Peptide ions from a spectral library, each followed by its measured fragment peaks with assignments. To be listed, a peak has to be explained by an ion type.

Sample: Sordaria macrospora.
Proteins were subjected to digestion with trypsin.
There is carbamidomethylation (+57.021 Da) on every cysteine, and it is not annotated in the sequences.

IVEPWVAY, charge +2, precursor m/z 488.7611
70.065 = 57 = immonium P
72.081 = 285 = immonium V
86.097 = 192 = immonium L/I
136.076 = 388 = immonium Y
159.092 = 98 = immonium W
171.113 = 30 = int(VA)
182.081 = 999 = y1
185.164 = 147 = a2
213.160 = 122 = b2
229.118 = 16 = int(VE)
253.118 = 351 = y2
256.144 = 160 = int(PW-CO)
258.159 = 85 = int(WV-CO)
284.139 = 447 = int(PW)
286.155 = 15 = int(WV)
326.170 = 14 = int(VEP)
342.202 = 40 = b3
383.207 = 348 = int(PWV)
395.173 = 93 = int(EPW-H2O)
413.180 = 37 = int(EPW)
439.252 = 14 = b4
454.244 = 100 = int(PWVA)
597.341 = 62 = a5
625.337 = 131 = b5
724.410 = 66 = b6
Probability: 98%

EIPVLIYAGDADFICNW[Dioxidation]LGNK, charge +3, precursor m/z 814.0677
197.129 = 234 = int(PV)
215.139 = 335 = a2
225.124 = 21 = b2-H2O
235.108 = 45 = int(YA)
243.133 = 68 = b2
244.092 = 20 = int(AGD)
261.157 = 72 = y2
275.079 = 23 = int(CN)
302.096 = 18 = int(DAD)
310.212 = 290 = int(IPV)
315.132 = 16 = int(AGDA)
318.177 = 210 = y3
322.177 = 23 = b3-H2O
359.121 = 39 = int(GDAD)
421.243 = 38 = b4-H2O
423.296 = 166 = int(IPVL)
431.260 = 71 = y4
439.256 = 33 = b4
493.150 = 131 = int(CNW[Dioxidation])
534.328 = 41 = b5-H2O
552.341 = 131 = b5
586.356 = 87 = int(PVLIY)
606.230 = 43 = int(ICNW[Dioxidation])
632.304 = 37 = y5-NH3
649.333 = 31 = y5
657.395 = 43 = int(PVLIYA)
665.422 = 50 = b6
763.371 = 214 = y6
906.375 = 141 = y7-NH3
923.407 = 999 = y7
1036.496 = 210 = y8
1298.578 = 77 = y10
Probability: 90%